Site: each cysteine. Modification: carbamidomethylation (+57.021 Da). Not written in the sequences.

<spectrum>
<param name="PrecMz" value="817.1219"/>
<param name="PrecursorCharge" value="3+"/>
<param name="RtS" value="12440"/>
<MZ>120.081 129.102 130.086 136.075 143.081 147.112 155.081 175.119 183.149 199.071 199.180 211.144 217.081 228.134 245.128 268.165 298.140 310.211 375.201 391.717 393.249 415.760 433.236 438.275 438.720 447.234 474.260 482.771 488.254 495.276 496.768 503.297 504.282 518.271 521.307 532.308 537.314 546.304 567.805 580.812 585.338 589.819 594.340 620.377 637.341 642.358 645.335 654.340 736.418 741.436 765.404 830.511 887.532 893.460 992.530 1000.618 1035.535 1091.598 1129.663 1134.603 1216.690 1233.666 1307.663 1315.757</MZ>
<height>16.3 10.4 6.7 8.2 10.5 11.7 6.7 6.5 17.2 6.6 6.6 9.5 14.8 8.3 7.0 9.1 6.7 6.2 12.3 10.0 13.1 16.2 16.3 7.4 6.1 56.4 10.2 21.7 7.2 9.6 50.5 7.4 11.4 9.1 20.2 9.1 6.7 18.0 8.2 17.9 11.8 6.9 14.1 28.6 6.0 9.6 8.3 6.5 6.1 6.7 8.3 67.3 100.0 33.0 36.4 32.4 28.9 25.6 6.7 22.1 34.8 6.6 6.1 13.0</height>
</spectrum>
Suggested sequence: [Carbamyl]-VPFIHVGNQVVSELGPIVQFVK (very high)
Molecular formula: C115H181N29O30 | Theoretical neutral mass: 2448.3529 Da | Precursor error: -3.7 ppm | Backbone bonds with an ion: 14 of 21 | Protein's organism: Homo sapiens | Order not fixed by the main ion series: P2-H5, G7-Q9, P16-I17, F20-V21
Assigned peaks:
Imm-F 120.081
y1-H2O 129.102
y1-NH3 130.086
b1 143.081
y1 147.112
int GP 155.081
int PI-CO 183.149
int SE-H2O 199.071
int PI 211.144
int SE 217.081
int QV 228.134
int PF 245.128
int LGP 268.165
int PIV 310.211
int VQF 375.201
y3 393.249
y7^2 415.760
y4-H2O 503.297
y4-NH3 504.282
b9^2 518.271
y4 521.307
b10^2 567.805
int PIVQF 585.338
int PFIHV 594.340
y5 620.377
b5 637.341
b6 736.418
y7 830.511
y8 887.532
y9 1000.618
b9 1035.535
y10 1129.663
b10 1134.603
y11 1216.690
b11 1233.666
y12 1315.757

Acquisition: The sample was sourced from Homo sapiens. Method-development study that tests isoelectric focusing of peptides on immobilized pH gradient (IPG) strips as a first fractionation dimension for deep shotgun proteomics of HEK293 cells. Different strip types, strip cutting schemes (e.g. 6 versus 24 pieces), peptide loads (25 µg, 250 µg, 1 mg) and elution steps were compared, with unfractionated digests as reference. Experimental condition: run type: fraction series; strain: HEK293; material: cells; dose: 250 µg peptide; fraction: 04. The protein sample was treated with trypsin for digestion. How were the ions fragmented? By HCD.